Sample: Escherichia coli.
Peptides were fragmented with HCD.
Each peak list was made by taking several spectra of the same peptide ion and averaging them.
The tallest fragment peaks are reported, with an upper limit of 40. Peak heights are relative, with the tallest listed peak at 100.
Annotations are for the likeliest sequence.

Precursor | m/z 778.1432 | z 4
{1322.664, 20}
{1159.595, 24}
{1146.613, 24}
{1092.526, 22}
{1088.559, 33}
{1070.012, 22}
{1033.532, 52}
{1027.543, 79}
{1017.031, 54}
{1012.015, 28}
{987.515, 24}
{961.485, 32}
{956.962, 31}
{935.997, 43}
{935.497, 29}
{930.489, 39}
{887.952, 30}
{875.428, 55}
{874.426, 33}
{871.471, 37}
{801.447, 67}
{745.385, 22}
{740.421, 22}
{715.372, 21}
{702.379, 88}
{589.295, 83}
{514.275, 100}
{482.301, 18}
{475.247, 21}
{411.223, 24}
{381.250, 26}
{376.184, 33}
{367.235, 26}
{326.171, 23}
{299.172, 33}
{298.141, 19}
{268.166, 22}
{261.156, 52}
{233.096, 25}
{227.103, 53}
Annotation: 514.275 (y9 2+) | 702.379 (y6) | 589.295 (y5) | 1027.543 (y9) | 801.447 (y7) | 227.103 (PE internal) | 261.156 (y2) | 930.489 (y8) | 376.184 (y3) | 961.485 (y16 2+) | 887.952 (y15 2+) | 1012.015 (y17 2+) | 367.235 (b4) | 381.250 (PVIA internal) | 326.171 (PEV internal) | 268.166 (b3) | 475.247 (y4) | 482.301 (PVIAT internal)
Call: GIPVIATSSTC(+57.02)TFALRDEYPEVLNVDNK
ID confidence: 90%
Molecular formula: C136H217N35O46S | Calculated mass: 3108.5438 Da | Protein's organism: Escherichia coli | Residues the ladder does not order: G1-P3, I5-C11, A14-Y19, N27-K28